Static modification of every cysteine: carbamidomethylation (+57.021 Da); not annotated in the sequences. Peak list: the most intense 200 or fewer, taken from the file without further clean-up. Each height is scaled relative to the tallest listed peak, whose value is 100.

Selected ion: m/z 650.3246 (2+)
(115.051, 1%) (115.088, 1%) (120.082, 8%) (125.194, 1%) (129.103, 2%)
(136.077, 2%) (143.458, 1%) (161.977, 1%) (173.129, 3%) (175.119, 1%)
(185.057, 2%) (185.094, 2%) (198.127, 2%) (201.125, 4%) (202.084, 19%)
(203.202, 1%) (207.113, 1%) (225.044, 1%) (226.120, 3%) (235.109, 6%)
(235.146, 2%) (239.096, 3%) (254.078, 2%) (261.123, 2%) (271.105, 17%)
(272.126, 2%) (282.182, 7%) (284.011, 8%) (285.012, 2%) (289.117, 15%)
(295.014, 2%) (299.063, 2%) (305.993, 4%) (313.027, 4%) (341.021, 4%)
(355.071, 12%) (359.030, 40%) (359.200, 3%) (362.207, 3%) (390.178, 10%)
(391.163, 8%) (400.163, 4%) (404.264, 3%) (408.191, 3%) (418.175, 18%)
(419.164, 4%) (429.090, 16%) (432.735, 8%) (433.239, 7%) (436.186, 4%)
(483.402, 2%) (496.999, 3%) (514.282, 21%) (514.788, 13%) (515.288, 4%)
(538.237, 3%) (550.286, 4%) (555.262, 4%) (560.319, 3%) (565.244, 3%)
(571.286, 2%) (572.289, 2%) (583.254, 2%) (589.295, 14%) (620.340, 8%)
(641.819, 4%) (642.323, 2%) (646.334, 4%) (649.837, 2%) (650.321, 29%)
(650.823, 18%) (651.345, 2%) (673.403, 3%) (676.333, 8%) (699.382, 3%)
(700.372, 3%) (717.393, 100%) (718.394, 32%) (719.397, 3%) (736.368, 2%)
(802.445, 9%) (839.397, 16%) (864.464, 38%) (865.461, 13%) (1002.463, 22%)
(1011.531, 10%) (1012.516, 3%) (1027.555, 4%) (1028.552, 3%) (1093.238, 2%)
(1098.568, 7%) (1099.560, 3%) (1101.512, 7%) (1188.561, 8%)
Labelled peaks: 120.082 is imm(F), 129.103 is y1-H2O, 185.057 is b2-NH3, 185.094 is PS internal, 202.084 is b2, 207.113 is SF-CO internal, 235.109 is SF internal, 261.123 is a3, 271.105 is b3-H2O, 289.117 is b3, 359.200 is y6 2+, 404.264 is y3, 408.191 is a4, 418.175 is b4-H2O, 432.735 is y7 2+, 433.239 is y7 2+ M+1, 436.186 is b4, 555.262 is a5, 565.244 is b5-H2O, 571.286 is PSETR internal, 583.254 is b5, 620.340 is y5, 650.321 is parent 2+, 650.823 is parent 2+ M+1, 699.382 is y6-H2O, 700.372 is y6-NH3, 717.393 is y6, 718.394 is y6 M+1, 719.397 is y6 M+2, 864.464 is y7, 865.461 is y7 M+1, 1011.531 is y8, 1098.568 is y9
Top hit: SNSFFPSETRK
How sure: firm, 99%
Close rivals: nothing close
Mods: none | Formula: C57H86N16O19 | Mass error: +7.0 ppm | Backbone bonds with an ion: 6 of 10 | Species: Homo sapiens | Order not shown by the fragments: S1-N2, S7-E8, T9-K11

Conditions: Species: Homo sapiens. Digestion was done with trypsin. Fragmentation used: HCD.